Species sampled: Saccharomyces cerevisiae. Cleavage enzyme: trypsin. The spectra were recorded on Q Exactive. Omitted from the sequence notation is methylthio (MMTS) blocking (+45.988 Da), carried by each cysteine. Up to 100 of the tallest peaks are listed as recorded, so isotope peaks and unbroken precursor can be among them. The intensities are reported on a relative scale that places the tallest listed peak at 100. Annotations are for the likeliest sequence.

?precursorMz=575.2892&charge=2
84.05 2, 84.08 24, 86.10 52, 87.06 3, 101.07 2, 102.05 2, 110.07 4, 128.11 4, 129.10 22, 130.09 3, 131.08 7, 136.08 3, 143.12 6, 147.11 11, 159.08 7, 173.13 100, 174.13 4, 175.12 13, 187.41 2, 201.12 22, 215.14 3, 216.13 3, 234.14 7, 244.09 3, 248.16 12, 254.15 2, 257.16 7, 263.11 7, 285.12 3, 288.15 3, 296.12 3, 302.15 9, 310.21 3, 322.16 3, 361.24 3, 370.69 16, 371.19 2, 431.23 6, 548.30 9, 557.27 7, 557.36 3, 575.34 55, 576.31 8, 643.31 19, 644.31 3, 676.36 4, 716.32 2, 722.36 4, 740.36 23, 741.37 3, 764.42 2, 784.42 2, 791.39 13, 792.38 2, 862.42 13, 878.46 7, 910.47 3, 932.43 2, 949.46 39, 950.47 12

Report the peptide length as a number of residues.
It has 11 residues.

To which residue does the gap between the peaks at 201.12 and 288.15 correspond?
A gap of 87.03 fits serine (S), residue mass 87.03.

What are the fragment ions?
173.13 (a(2)), 86.10 (immonium L/I), 949.46 (y(9)), 84.08 (immonium K-NH3), 201.12 (b(2)), 129.10 (y(1)-H2O), 791.39 (y(7)), 862.42 (y(8)), 147.11 (y(1)), 548.30 (y(5)), 159.08 (int. SA), 131.08 (int. SA-CO), 234.14 (y(2)), 676.36 (y(6)), 174.13 (a(2) M+1), 244.09 (int. DQ), 87.06 (immonium N), 130.09 (y(1)-NH3), 288.15 (b(3)), 216.13 (y(2)-H2O), 792.38 (y(7) M+1), 932.43 (y(9)-NH3), 101.07 (immonium Q), 84.05 (immonium Q-NH3)

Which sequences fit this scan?
SISADQSNLSK, confident

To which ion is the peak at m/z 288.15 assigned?
m/z 288.15: b(3), the first 3 residues (SIS), charge 1+.

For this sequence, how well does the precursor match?
The calculated m/z comes out at 575.2909, for an error of -3.0 ppm.